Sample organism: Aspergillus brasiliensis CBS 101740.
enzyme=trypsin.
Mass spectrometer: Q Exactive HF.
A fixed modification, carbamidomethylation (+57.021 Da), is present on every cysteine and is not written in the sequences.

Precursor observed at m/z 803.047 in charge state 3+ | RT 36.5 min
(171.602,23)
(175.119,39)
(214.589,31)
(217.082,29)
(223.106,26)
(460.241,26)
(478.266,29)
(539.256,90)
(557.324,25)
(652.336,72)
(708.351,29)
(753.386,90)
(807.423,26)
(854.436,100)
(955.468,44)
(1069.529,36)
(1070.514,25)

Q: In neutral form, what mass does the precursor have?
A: Neutral mass = 3 × (m/z − 1.00728) = 2406.119 Da.

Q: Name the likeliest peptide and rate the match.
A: {"SYKVTEVSEEGENTTTISNYR": 0.99}

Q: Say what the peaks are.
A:
854.436	y7
753.386	y6
539.256	y4
652.336	y5
955.468	y8
175.119	y1
1069.529	y9
217.082	SE internal
478.266	b4
708.351	b6
223.106	a2
807.423	b7
1070.514	y19-NH3++